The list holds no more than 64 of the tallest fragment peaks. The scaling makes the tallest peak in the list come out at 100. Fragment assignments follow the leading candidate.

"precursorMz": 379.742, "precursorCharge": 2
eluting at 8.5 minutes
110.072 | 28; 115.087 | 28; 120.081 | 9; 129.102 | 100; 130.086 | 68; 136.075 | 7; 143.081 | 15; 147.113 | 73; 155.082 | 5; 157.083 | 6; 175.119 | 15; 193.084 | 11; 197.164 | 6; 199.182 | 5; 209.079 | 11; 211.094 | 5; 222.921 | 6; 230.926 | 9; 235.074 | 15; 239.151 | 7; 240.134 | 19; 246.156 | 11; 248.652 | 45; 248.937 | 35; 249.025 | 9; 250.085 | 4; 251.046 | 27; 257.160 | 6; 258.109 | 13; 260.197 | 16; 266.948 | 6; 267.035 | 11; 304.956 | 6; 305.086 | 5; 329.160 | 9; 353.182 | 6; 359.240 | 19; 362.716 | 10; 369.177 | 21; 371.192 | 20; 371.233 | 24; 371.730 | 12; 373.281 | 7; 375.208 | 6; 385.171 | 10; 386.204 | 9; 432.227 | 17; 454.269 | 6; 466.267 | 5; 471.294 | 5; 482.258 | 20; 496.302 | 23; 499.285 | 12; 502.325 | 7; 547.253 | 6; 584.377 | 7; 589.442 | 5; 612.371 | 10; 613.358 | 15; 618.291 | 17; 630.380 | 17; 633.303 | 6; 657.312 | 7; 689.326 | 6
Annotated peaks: 147.11 y1 | 260.20 y2 | 373.28 y3 | 630.38 y6 | 386.20 b4 | 499.29 b5 | 612.37 b6 | 129.10 y1-H2O | 130.09 y1-NH3 | 613.36 y6-NH3 | 369.18 b4-NH3 | 482.26 b5-NH3 | 471.29 a5 | 584.38 a6 | 258.11 internal AEG | 371.19 internal AEGL
Sequences that fit:
1) KAEGLIK - favoured
2) KAGELIK - outside chance
The order of two neighbouring residues is in doubt.
Measured neutral mass: 757.469 Da

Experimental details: Species of origin: Salmo salar. Serum diluted in Tris/SDS buffer, reduced with DTT, FASP clean-up, iodoacetamide alkylation, trypsin digestion, C18 StageTip desalting; 60 min C18 nanoLC gradient, Q Exactive data-dependent top-12 HCD, label-free. Sample details: material: blood serum. Digestion: trypsin. Data were collected with HCD fragmentation on Q Exactive.